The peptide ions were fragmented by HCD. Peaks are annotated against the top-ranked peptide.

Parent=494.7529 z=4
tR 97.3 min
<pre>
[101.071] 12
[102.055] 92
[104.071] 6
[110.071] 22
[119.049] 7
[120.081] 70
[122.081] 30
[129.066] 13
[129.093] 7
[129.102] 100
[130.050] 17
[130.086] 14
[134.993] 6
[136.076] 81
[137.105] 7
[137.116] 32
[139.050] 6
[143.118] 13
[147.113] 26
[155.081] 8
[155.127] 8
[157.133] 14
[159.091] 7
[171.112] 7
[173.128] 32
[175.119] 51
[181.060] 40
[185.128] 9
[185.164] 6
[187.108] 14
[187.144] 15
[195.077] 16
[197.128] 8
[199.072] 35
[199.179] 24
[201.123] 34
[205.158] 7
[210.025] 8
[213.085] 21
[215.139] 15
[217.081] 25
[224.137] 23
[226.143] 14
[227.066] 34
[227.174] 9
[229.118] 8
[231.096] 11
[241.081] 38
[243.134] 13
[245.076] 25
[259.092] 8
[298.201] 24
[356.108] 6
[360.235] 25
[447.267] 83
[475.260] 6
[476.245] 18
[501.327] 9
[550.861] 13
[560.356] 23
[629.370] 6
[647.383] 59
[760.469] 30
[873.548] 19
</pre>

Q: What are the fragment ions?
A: 175.12 = y1, 360.24 = y3, 447.27 = y4, 224.14 = y4++, 560.36 = y5, 647.38 = y6, 760.47 = y7, 873.55 = y8, 501.33 = y9++, 550.86 = y10++, 245.08 = b2, 629.37 = y6-H2O, 227.07 = b2-H2O, 356.11 = b3-H2O, 102.06 = a1, 217.08 = a2

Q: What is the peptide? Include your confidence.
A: EDEEEEDVKLLSISGKR - confident

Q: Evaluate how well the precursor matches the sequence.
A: A theoretical m/z of 494.7509 puts the error at +4.0 ppm.